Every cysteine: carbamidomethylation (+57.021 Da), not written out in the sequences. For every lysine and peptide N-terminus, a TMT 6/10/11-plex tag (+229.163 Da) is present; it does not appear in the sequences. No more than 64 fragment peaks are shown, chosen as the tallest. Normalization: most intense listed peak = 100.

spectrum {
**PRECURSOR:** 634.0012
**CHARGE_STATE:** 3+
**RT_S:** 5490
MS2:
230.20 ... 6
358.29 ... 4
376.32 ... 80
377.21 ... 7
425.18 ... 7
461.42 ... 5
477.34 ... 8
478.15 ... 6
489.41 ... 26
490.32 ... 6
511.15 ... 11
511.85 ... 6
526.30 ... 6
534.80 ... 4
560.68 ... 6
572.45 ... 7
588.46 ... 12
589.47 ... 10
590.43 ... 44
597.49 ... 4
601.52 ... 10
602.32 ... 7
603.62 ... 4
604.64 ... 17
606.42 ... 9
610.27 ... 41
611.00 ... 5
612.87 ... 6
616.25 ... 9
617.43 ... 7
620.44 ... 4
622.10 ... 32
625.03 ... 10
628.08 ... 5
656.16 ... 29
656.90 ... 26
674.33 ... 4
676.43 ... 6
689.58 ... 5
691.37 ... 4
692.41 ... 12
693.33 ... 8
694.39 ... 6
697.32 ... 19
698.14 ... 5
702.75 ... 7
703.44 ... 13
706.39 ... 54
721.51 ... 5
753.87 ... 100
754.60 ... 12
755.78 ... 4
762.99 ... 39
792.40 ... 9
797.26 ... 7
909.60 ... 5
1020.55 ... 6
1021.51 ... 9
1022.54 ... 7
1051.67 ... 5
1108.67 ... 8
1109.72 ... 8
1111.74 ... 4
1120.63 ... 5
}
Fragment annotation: 358.29 (y1-18), 376.32 (y1), 377.21 (y1 iso1), 489.41 (y2), 490.32 (y2 iso1), 572.45 (y3-18), 590.43 (y3), 606.42 (b9(2+)), 620.44 (b3), 656.16 (b10(2+)), 689.58 (y4), 697.32 (b11-18(2+)), 703.44 (b4-18), 706.39 (b11(2+)), 721.51 (b4), 753.87 (b12-18(2+)), 762.99 (b12(2+)), 792.40 (b5), 1108.67 (y8)
ID: ENFTAGSDCVTLK
Match confidence: secure, 99%
Not ruled out: none in contention
PTMs: only the fixed ones | Formula: C76[13C]8H136N18[15N]2O27S | Calculated mass: 1898.9814 Da | Explained intensity: 54% | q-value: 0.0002 | Taxon: Homo sapiens | Precursor neutral mass: 1898.982 Da | Residues whose order the peaks leave open: E1-F3, G6-C9

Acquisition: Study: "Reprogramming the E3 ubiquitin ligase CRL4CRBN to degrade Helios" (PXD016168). Sample: Homo sapiens. Sample details: run type: fraction series; strain: Jurkat; material: cells; health: T-cell acute lymphoblastic leukemia cell line; time: 4 hours; tmt channels: vehicle (DMSO) x3, ALV1 1 µM, ALV2 1 µM; fraction: 14. The peptides result from digestion with trypsin. These are CID spectra acquired on Orbitrap Fusion Lumos. The fragment scans are low resolution (about ±0.5 m/z).